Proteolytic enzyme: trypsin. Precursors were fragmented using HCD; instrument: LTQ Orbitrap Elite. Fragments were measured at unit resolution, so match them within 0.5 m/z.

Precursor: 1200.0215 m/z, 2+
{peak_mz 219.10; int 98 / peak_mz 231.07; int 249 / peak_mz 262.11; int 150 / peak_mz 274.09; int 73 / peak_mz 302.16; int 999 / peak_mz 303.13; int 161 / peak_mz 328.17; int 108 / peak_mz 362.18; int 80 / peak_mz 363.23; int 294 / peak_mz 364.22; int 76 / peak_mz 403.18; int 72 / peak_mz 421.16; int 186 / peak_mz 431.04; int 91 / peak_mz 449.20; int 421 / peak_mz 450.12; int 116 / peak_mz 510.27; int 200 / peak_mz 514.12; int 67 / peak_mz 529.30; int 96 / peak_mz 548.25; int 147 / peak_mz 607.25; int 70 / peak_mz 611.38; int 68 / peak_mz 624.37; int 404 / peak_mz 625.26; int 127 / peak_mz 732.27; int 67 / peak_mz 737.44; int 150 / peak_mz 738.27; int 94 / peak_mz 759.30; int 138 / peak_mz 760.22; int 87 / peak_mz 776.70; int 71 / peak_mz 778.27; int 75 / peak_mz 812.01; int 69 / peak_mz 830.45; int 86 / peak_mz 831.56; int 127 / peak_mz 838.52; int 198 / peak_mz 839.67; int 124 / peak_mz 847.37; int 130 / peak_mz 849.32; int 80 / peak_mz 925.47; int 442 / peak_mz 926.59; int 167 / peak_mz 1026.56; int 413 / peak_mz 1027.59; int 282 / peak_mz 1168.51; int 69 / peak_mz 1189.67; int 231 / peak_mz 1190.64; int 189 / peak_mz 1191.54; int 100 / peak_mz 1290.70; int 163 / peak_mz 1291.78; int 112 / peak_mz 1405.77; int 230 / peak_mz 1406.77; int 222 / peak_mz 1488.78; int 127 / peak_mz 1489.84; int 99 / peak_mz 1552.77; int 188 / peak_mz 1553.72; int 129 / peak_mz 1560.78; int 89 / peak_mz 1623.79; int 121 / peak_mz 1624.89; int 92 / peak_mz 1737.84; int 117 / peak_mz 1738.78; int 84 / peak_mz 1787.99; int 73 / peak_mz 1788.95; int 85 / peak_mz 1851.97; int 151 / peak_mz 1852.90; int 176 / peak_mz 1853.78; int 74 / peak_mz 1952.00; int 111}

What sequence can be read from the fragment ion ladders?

For the precursor at m/z 1200.0215 in charge state 2+, the neutral mass is 2398.028 Da.

Take water plus a proton (19.018) as the start and read the y series from the C-terminus:
y2 262.11: +243.09 = a gap that could be D + K/Q, or E + N, or G + W, or R + S
y3 363.23: +101.12 = T
y4 510.27: +147.04 = F
y5 624.37: +114.10 = N
y6 737.44: +113.07 = L/I
y7 838.52: +101.08 = T
y8 925.47: +86.95 = S
y9 1026.56: +101.09 = T
y10 1189.67: +163.11 = Y
y11 1290.70: +101.03 = T
y12 1405.77: +115.07 = D
y13 1552.77: +147.00 = a gap consistent with F, or M(+15.99)
y14 1623.79: +71.02 = A
y15 1737.84: +114.05 = N
y16 1851.97: +114.13 = N
Last y ion to whole peptide (MH+): 547.07 = a gap (residues unknown)

b-ion series, N-terminus onward, starting at 1.007 (a proton):
b2 231.07: +230.06 = a gap that could be D + D, or E + T, or M + V
b3 302.16: +71.09 = A
b4 449.20: +147.04 = F
b5 548.25: +99.05 = V
b(n) 847.37: +299.12 = a gap that could be L/I + W

Putting the steps together: [230.06 Da]AFVNNA[147.00 Da]DTYTSTLNFT[243.09 Da]. This is not a full sequence. Read L as L or I.

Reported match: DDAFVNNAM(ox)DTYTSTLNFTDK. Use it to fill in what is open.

230.06: DD, 230.054 by calculation
147.00: M(ox), 147.035 by calculation
243.09: DK, 243.122 by calculation
Total: 2398.027 Da calculated, 2398.028 Da from the precursor.

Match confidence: 99%
Explained peaks: b2 (231.07); y2 (262.11); a3 (274.09); b3 (302.16); y3 (363.23); y3+i (364.22); a4 (421.16); b4 (449.20); b4+i (450.12); y4 (510.27); b5 (548.25); y5-NH3 (607.25); y5 (624.37); y5+i (625.26); y6 (737.44); y6+i (738.27); b7-NH3 (759.30); b7-NH3+i (760.22); b8-NH3 (830.45); y7 (838.52); y7+i (839.67); b8 (847.37); y8 (925.47); y9 (1026.56); y9+i (1027.59); y10 (1189.67); y10+i (1190.64); y11 (1290.70); y11+i (1291.78); y12 (1405.77); y12+i (1406.77); y13 (1552.77); y13+i (1553.72); y14 (1623.79); y14+i (1624.89); y15 (1737.84); y15+i (1738.78); y16 (1851.97); y16+i (1852.90)